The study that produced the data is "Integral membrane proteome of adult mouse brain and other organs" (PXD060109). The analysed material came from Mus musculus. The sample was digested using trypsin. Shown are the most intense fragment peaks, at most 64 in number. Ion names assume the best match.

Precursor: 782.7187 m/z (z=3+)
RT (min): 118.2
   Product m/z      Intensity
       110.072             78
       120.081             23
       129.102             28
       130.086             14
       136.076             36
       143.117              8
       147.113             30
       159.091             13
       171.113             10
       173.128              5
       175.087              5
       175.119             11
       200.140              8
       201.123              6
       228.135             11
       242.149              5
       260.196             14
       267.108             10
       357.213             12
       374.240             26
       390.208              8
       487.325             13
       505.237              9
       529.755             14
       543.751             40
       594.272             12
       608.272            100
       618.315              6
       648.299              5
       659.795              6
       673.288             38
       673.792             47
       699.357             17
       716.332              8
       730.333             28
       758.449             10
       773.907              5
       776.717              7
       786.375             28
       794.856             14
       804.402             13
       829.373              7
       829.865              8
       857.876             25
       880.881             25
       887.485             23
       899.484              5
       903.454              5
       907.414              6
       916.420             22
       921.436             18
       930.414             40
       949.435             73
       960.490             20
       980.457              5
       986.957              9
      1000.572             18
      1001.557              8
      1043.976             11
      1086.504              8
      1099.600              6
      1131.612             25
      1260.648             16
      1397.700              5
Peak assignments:
y1 +K 147.113
y2 +L 260.196
y3 +N 374.240
y4 +I 487.325
y7 +S(fo)GV 758.449
y8 +E 887.485
y9 +I 1000.572
y10 +M 1131.612
y11 +E 1260.648
y12 +H 1397.700
y12++ 699.357
b6 673.288
b7 +L 786.375
b8 +Y 949.435
b9 +H 1086.504
b9++ 543.751
b10++ +E 608.272
b11++ +M 673.792
b12++ +I 730.333
b13++ +E 794.856
b15++ +S(fo)G 880.881
b16++ +V 930.414
b17++ +I 986.957
b18++ +N 1043.976
y1-H2O 129.102
y1-NH3 130.086
y3-NH3 357.213
a8 921.436
precursor-H2O+++ 776.717
int. IN-CO 200.140
int. IN 228.135
int. HE 267.108
imm(H) 110.072
imm(Y) 136.076
Likeliest peptide: TREGNDLYHEMIES(fo)GVINLK (confidence 85%); or something else (confidence 15%)
Mods: formylation on S14 | Molecular formula: C100H160N28O35S | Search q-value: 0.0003 | Protein match: ATP synthase F(1) complex catalytic subunit beta, mitochondrial (Atp5f1b, P56480) | Protein's organism: Mus musculus | Measured neutral mass: 2345.134 Da